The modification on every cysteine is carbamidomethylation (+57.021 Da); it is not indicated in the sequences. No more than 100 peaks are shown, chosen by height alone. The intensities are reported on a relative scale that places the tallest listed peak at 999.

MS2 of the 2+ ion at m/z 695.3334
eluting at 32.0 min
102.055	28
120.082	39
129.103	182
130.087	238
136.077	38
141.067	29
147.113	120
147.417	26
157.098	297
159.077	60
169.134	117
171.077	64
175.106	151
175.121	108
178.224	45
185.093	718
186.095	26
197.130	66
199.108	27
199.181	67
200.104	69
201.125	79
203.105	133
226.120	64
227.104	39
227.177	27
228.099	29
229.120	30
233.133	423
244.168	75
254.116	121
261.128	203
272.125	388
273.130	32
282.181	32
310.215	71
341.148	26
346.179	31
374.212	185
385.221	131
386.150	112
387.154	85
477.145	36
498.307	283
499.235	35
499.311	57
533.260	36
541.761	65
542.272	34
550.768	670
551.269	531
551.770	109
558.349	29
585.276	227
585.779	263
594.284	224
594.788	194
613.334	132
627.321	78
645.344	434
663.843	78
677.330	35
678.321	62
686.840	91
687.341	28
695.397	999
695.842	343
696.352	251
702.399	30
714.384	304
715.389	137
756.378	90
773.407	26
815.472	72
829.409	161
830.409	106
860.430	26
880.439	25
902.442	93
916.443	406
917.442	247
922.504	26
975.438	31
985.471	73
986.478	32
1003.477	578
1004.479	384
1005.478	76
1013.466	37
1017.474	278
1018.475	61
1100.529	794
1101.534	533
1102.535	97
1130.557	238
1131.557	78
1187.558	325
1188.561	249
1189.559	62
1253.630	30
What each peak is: y10 = 1100.529; b2-H2O = 185.093; y10++ = 550.768; y9 = 1003.477; y10 M+1 = 1101.534; y10++ M+1 = 551.269; y8 = 916.443; b3-H2O = 272.125; y9 M+1 = 1004.479; y11 = 1187.558; y6 = 714.384; y4 = 498.307; y11-H2O++ M+1 = 585.779; y11 M+1 = 1188.561; y8 M+1 = 917.442; y11-H2O++ = 585.276; y11++ = 594.284; y11++ M+1 = 594.788; y7 = 829.409; y6 M+1 = 715.389; b2 = 203.105; y5 = 613.334; y3 = 385.221; y10++ M+2 = 551.770; y1 = 175.121; y7 M+1 = 830.409; y10 M+2 = 1102.535; int. PSSD = 387.154; int. DL-CO = 201.125; y9 M+2 = 1005.478; y9-H2O = 985.471; int. LL-CO = 199.181; y10-H2O++ = 541.761; y11 M+2 = 1189.559; y4 M+1 = 499.311; y10-H2O++ M+1 = 542.272; y9-H2O M+1 = 986.478; b3-H2O M+1 = 273.130; int. DL = 229.120; int. LL = 227.177; b2-H2O M+1 = 186.095
Best candidate: TTSPSSDTDLLD(-h2o)R (90%)
PTMs: dehydration on D12; Molecular formula: C56H92N16O25; Calculated mass: 1388.6420 Da; Bond coverage: 10 of 12; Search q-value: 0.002; Neutral mass: 1388.652 Da; Order taken from the database: L11-D12

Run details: Sample details: run type: standard; material: synthetic tryptic peptide pool. Which instrument and fragmentation? Orbitrap Fusion ETD and HCD. No biological sample was used; the peptides were synthesised.